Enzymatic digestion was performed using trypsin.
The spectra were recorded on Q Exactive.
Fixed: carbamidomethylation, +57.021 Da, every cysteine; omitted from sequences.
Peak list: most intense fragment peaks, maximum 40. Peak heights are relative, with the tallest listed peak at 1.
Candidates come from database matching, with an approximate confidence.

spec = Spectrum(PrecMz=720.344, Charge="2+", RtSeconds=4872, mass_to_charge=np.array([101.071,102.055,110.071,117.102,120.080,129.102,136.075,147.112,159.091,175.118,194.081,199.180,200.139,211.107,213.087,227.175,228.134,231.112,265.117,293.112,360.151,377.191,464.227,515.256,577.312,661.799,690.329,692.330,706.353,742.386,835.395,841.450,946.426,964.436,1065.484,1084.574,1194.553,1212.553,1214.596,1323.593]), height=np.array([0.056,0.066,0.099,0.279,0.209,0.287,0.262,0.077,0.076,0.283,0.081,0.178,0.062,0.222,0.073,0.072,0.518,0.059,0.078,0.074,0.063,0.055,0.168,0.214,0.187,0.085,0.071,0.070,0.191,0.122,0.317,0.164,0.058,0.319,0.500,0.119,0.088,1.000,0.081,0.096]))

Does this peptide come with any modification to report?
Nope.

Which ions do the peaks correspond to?
  175.118 y1 +R
  377.191 y3 +AM
  464.227 y4 +S
  577.312 y5 +I
  706.353 y6 +E
  835.395 y7 +E
  964.436 y8 +E
  1065.484 y9 +T
  1212.553 y10 +F
  228.134 b2 +VQ
  946.426 y8-H2O
  1194.553 y10-H2O
  1323.593 y11-NH3
  661.799 y11-H2O(2+)
  211.107 b2-NH3
  200.139 a2
  101.071 imm Q
  102.055 imm E
  120.080 imm F

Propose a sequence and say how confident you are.
VQFTEEEISAMR
Conf.: 0.99

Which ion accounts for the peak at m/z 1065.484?
Peak at m/z 1065.484, assigned y9: the last 9 residues (TEEEISAMR), charge 1+.

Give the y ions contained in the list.
y1, y3, y4, y5, y6, y7, y8, y9 and y10.

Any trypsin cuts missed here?
The peptide contains none.